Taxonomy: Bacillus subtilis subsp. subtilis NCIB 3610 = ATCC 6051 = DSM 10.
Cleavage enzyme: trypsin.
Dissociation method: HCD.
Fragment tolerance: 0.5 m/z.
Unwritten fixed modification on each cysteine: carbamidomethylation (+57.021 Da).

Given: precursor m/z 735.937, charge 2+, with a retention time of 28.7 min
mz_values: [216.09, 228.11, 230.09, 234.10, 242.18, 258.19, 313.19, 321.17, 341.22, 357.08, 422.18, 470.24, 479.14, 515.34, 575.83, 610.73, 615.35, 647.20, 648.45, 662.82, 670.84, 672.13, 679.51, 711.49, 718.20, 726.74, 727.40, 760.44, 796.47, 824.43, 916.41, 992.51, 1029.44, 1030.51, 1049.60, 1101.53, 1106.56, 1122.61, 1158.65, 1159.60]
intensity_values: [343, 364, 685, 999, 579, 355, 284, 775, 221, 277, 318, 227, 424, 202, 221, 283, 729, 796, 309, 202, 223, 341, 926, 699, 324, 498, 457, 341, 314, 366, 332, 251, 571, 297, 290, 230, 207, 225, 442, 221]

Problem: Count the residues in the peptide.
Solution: Its length is 14 residues.

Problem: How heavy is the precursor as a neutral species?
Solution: The expression (m/z − 1.00728) × 2 evaluates to 1469.859 Da.

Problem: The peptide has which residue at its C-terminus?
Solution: Lysine, written K.

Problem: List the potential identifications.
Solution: LKAELRLPAGTSSK
P(correct): 99%

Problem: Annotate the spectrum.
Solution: 234.10 -> y2, 321.17 -> y3, 422.18 -> y4, 479.14 -> y5, 647.20 -> y7, 760.44 -> y8, 916.41 -> y9, 1029.44 -> y10, 515.34 -> y10++, 1158.65 -> y11, 615.35 -> y12++, 679.51 -> y13++, 242.18 -> b2, 313.19 -> b3, 711.49 -> b6, 824.43 -> b7, 992.51 -> b9, 1049.60 -> b10, 575.83 -> b11++, 662.82 -> b13++, 1122.61 -> a11, 726.74 -> precursor-H2O++, 1030.51 -> y10 isotope, 1159.60 -> y11 isotope